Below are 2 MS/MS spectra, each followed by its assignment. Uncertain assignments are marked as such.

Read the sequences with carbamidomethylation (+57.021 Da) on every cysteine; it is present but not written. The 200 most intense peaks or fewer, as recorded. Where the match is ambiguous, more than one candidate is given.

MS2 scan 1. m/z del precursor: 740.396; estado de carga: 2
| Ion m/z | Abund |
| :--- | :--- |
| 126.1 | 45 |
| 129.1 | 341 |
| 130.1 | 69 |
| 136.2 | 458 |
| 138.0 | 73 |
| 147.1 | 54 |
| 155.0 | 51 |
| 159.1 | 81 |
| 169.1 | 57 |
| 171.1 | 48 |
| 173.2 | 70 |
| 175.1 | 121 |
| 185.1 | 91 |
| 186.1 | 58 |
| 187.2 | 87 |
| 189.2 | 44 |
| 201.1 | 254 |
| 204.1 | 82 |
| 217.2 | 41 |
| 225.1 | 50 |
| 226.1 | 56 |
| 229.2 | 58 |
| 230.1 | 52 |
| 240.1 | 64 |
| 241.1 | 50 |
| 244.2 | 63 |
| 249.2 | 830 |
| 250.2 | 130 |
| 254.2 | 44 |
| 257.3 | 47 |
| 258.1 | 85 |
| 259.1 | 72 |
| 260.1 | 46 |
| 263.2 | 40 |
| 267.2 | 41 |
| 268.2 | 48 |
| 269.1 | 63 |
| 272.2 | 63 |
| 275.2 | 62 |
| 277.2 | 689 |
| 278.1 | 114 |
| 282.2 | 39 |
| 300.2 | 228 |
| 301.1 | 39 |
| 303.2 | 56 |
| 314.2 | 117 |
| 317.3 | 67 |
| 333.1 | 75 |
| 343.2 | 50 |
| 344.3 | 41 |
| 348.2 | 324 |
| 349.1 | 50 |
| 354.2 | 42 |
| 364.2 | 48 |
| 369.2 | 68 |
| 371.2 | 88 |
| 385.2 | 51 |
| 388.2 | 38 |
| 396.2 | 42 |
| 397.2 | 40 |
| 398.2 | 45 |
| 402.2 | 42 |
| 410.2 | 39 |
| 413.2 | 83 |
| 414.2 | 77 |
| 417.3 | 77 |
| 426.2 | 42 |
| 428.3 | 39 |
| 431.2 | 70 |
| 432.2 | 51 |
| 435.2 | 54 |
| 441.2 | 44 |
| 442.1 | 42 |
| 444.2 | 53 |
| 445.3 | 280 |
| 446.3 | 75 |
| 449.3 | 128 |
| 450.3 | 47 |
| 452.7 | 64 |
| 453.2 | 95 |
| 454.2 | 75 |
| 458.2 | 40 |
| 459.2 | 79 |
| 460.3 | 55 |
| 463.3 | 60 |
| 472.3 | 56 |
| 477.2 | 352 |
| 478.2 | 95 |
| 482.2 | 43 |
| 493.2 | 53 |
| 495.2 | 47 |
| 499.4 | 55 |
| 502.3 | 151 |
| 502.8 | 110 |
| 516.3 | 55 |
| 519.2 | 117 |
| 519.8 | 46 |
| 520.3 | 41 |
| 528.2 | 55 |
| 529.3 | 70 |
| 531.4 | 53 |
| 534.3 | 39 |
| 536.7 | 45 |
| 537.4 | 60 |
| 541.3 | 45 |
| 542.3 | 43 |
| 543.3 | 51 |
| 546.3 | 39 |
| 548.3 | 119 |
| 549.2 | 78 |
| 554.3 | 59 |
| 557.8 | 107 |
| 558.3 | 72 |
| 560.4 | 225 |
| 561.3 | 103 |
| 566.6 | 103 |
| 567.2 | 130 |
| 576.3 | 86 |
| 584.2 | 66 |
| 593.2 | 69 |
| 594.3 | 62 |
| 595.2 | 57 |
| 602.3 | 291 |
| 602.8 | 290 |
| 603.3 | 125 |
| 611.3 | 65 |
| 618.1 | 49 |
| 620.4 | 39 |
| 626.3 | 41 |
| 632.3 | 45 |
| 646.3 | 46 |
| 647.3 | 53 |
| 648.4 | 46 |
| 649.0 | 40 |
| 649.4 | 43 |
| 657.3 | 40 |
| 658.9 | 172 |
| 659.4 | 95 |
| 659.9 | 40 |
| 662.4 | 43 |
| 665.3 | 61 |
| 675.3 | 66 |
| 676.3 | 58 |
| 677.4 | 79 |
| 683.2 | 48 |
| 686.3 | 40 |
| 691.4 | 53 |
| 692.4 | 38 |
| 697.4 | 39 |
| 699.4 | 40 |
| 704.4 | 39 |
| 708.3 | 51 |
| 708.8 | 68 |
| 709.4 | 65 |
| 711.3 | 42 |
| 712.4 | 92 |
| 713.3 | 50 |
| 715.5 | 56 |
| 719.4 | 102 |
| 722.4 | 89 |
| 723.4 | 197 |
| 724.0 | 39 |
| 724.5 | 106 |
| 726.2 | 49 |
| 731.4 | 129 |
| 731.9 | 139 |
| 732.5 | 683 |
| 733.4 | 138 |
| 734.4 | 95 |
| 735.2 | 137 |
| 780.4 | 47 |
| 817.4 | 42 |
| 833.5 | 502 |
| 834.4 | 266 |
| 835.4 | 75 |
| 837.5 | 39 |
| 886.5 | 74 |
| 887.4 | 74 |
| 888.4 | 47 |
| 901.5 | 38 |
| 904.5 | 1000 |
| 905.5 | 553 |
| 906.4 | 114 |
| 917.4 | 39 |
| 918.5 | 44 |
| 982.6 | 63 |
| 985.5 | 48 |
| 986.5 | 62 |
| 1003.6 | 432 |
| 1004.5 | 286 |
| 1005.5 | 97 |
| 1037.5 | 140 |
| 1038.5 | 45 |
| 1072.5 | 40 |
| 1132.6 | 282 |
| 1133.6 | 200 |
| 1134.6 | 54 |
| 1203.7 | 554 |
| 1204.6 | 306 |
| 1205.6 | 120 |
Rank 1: YLAEVATGDDKK[Methyl]R, more likely than not; YLAEVATGDD[Methyl]KKR, less likely
Protein's organism: Homo sapiens | Observed mass: 1478.777 Da
Matched peaks under the best match: 175.1 y1, 249.2 a2, 277.2 b2, 300.2 y2-17, 317.3 y2, 348.2 b3, 428.3 y3-17, 445.3 y3, 446.3 y3 iso1, 449.3 a4, 459.2 b4-18, 477.2 b4, 478.2 b4 iso1, 502.3 y9^2, 543.3 y4-17, 548.3 a5, 558.3 b5-18, 560.4 y4, 561.3 y4 iso1, 576.3 b5, 602.3 y11^2, 647.3 b6, 658.9 y12^2, 675.3 y5, 731.4 parent-18^2, 732.5 y6, 733.4 y6 iso1, 833.5 y7, 834.4 y7 iso1, 886.5 y8-18, 904.5 y8, 905.5 y8 iso1, 1003.6 y9, 1004.5 y9 iso1, 1132.6 y10, 1133.6 y10 iso1, 1203.7 y11, 1204.6 y11 iso1

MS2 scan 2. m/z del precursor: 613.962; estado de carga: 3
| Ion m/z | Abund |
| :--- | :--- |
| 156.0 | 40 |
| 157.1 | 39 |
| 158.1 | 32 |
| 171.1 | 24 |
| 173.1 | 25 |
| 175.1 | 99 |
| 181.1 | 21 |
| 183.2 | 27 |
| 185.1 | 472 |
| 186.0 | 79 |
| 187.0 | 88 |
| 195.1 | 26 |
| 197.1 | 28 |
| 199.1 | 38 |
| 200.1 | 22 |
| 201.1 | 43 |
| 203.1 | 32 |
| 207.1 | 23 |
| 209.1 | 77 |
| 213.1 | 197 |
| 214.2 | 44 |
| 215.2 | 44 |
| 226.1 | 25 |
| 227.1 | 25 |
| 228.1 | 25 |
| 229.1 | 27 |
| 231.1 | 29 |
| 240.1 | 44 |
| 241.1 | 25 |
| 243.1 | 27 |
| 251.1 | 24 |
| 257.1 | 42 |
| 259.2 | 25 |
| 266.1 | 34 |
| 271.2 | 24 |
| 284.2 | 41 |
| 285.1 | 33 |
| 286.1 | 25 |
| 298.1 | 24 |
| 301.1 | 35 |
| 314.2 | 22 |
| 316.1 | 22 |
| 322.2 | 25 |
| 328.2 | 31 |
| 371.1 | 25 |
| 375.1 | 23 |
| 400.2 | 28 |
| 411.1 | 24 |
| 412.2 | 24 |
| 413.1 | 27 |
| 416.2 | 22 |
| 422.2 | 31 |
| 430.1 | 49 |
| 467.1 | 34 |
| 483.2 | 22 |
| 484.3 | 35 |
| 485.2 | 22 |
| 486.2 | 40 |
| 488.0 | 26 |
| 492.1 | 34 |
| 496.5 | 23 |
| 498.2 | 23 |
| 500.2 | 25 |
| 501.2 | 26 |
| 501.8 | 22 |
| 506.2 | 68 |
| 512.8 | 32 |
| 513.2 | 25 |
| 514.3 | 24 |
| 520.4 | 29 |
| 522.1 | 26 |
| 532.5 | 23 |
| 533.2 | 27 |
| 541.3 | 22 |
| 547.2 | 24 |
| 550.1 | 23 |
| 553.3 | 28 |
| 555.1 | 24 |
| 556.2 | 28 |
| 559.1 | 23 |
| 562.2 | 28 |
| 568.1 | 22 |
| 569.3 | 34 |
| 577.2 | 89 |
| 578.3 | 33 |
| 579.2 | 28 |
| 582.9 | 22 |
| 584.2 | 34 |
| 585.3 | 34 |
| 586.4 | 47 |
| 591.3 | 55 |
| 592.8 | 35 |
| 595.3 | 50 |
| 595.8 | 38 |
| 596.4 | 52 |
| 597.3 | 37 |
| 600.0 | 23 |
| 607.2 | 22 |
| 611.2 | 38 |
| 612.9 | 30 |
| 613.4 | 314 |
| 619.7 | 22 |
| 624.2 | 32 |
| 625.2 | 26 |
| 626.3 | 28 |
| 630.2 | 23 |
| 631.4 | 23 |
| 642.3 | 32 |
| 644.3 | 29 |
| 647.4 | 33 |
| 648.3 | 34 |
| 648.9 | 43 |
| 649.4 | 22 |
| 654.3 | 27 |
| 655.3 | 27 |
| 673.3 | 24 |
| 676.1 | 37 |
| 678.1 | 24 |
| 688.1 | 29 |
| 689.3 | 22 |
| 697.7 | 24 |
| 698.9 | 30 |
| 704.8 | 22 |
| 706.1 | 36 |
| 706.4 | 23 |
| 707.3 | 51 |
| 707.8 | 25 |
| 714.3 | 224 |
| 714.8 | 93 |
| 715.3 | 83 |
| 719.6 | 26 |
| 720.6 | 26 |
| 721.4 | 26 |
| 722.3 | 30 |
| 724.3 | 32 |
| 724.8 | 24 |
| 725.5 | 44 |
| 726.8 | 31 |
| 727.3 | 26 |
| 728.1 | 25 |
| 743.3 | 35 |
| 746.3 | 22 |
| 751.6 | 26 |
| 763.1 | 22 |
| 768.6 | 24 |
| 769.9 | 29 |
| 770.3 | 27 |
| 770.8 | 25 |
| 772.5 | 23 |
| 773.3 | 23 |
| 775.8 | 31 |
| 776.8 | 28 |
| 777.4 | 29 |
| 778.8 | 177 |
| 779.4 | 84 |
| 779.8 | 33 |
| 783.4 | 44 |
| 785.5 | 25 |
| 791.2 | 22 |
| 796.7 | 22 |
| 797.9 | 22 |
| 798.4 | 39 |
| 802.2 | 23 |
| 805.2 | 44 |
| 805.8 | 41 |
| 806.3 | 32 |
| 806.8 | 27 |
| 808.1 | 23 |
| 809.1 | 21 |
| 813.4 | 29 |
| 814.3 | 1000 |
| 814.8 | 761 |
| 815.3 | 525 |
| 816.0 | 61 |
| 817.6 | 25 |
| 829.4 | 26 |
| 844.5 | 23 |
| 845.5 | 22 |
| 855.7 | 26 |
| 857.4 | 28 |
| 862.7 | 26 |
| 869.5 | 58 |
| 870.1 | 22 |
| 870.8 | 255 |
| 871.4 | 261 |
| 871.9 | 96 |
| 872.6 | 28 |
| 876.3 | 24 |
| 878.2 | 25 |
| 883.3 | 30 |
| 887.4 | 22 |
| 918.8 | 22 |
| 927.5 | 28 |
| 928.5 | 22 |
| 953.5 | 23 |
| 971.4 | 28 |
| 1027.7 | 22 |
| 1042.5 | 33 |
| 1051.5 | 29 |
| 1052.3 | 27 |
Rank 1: VLAEMRE[Methyl]QYEAMAER, about even; VLAE[Methyl]MREQYEAMAER, less likely
Protein's organism: Homo sapiens | Observed mass: 1838.864 Da
Matched peaks under the best match: 175.1 y1, 185.1 a2, 213.1 b2, 284.2 b3, 506.2 y4, 577.2 y5, 578.3 y5 iso1, 714.3 y11^2, 778.8 y12^2, 814.3 y13^2, 871.4 y14^2

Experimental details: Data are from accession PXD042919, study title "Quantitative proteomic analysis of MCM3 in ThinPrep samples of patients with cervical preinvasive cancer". Species of origin: Homo sapiens. Pilot clinical proteomics study testing whether proteins measured in residual ThinPrep cervical cytology samples (notably MCM3 and EVPL) can discriminate women with no lesion (NILM), ASC-US and low-grade lesion or worse (≥LSIL). These runs are the label-free DDA shotgun analyses of individual patient ThinPrep samples, measured in monthly batches on two Orbitrap instruments; targeted PRM was used for quantification. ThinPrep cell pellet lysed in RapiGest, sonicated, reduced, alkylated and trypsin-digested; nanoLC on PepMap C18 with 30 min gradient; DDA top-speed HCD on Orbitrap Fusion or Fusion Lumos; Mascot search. The enzyme used for digestion was trypsin. Fragments were measured at unit resolution, so match them within 0.5 m/z.